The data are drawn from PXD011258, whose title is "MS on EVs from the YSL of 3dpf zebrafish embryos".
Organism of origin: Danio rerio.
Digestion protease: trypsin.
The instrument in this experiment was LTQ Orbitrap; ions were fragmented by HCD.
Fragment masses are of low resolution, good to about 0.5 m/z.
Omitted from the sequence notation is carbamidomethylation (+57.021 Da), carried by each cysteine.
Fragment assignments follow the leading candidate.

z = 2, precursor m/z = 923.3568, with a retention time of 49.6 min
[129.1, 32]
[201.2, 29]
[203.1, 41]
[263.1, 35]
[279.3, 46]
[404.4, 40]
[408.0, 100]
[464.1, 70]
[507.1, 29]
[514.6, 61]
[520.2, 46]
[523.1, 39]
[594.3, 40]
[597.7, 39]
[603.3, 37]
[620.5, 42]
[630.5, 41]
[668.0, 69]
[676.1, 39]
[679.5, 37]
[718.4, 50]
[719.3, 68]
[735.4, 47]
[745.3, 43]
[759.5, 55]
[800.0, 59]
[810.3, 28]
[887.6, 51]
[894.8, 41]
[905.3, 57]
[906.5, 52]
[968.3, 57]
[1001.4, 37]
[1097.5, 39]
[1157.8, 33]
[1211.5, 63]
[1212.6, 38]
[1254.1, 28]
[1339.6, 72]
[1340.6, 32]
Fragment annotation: y3 = 464.1 | y7 = 968.3 | y8 = 1097.5 | y9 = 1211.5 | y10 = 1339.6 | b2 = 279.3 | b3 = 408.0 | b4 = 507.1 | y9+i = 1212.6 | y10+i = 1340.6
Best match: M(ox)MEVQNECMNVCER
Probability: 0.55
Could also be: MM(ox)EVQNECMNVCER (0.40)
Protein match: Beta-crystallin B1 (crybb1, Q6DGZ8) | Species: Danio rerio | Precursor neutral mass: 1844.699 Da